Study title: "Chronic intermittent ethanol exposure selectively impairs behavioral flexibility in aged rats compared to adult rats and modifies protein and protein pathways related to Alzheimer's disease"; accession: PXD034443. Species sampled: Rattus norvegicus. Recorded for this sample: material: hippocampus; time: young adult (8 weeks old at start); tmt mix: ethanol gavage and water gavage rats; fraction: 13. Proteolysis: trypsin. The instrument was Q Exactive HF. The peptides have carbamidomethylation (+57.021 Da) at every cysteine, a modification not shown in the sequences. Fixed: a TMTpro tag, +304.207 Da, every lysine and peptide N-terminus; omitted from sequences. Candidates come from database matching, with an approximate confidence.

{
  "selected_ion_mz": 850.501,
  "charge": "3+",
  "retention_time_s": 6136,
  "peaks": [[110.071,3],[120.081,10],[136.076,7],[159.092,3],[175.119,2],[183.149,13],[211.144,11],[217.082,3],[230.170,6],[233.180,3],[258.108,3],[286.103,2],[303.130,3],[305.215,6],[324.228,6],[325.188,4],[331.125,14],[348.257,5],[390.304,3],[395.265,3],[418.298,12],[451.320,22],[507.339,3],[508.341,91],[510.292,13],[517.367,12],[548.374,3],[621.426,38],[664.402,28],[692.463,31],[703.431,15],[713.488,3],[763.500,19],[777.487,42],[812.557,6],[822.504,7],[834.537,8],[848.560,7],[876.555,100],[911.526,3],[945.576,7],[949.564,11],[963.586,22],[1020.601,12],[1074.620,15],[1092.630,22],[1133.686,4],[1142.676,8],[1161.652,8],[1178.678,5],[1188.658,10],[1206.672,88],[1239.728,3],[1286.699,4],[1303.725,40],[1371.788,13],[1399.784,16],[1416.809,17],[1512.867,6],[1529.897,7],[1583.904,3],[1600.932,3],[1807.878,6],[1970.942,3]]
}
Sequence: IVM(ox)LVSENPLLADAAALGK, probability 0.99
Molecular formula: C102[13C]14H199N23[15N]4O33S
Monoisotopic mass: 2548.4795 Da
Share of listed intensity explained: 89%
Bonds covered: 18 of 18
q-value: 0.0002
Precursor neutral mass: 2548.481 Da
Residues the ladder does not order: none
Ions assigned:
876.555	b5
508.341	y2
1206.672	b8
777.487	b4
1303.725	b9
621.426	y3
692.463	y4
664.402	b3
1092.630	b7
963.586	b6
451.320	y1
763.500	y5
1416.809	b10
1399.784	b10-NH3
1074.620	b7-H2O
331.125	int. SEN
183.149	int. PL-CO
510.292	int. PLLAD
517.367	b2
1020.601	y8
418.298	b1
211.144	int. PL
949.564	y7
1188.658	b8-H2O
1142.676	b8-CH4SO
834.537	y6
1529.897	b11
848.560	a5
945.576	b6-H2O
812.557	b5-CH4SO
324.228	int. PLL
1512.867	b11-NH3
305.215	whole tag
1178.678	a8
1133.686	y9
325.188	int. NPL
1286.699	b9-NH3
258.108	int. ADA
217.082	int. SE
1600.932	b12
713.488	b4-CH4SO
1583.904	b12-NH3
390.304	a1
395.265	int. PLLA
1239.728	b9-CH4SO